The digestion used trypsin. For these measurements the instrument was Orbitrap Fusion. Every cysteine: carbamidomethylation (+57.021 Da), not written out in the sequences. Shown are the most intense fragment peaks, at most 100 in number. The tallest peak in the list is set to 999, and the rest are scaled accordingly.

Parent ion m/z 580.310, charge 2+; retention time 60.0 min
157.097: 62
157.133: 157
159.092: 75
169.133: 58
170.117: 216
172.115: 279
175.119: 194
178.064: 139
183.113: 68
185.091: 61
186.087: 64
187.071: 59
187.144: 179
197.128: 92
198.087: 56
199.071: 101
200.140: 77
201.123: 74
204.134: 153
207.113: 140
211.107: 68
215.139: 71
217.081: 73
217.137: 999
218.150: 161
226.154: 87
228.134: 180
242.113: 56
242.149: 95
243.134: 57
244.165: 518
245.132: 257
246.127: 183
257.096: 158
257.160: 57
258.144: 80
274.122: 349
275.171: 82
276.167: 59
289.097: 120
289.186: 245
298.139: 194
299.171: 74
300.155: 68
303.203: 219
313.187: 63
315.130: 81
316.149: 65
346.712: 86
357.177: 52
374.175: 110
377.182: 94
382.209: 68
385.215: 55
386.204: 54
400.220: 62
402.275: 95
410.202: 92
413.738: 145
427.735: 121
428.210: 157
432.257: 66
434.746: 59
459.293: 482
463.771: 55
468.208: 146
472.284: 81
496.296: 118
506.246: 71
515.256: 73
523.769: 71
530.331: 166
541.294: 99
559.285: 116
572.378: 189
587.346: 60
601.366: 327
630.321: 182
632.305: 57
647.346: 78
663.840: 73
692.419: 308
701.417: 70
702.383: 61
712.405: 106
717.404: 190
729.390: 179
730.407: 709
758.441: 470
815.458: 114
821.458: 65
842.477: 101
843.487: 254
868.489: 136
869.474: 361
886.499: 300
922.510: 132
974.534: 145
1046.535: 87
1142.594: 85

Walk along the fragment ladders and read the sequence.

The neutral mass is 1158.605 Da for the 2+ precursor at m/z 580.310.

y series, C-terminal residue first, counted from water plus a proton (19.018):
y2 218.150: +199.132 = a mass that would fit A + K
y3 289.186: +71.036 = A
y4 402.275: +113.089 = L/I
y5 459.293: +57.018 = G
y6 572.378: +113.085 = L/I
y7 701.417: +129.039 = E
y8 758.441: +57.024 = G
y9 886.499: +128.058 = Q
y10 1046.535: +160.036 = C(+57.02)
Step from the last y ion to MH+: 113.08 = L/I

Reading, N- to C-terminus: LCQGELGLA[gap 199.132] (unresolved stretches are given as masses). Each L may be isoleucine.

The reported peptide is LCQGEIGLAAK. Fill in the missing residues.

Gap 199.132 -> AK (199.132)
Total: 1158.607 Da calculated, 1158.605 Da from the precursor.

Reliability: 99%
Fragment annotation: y2 +AK 218.150, y3 +A 289.186, y4 +L 402.275, y5 +G 459.293, y6 +I 572.378, y7 +E 701.417, y8 +G 758.441, y9 +Q 886.499, y10 +C 1046.535, y10^2+ 523.769, b2 +LC 274.122, y2-H2O 200.140, y2-NH3 201.123, y9-H2O 868.489, y9-NH3 869.474, y9-H2O^2+ 434.746, y10-NH3^2+ 515.256, a2 246.127, internal GLA 242.149, internal GEI 300.155, internal GLAA 313.187, internal QGE 315.130, internal GEIG 357.177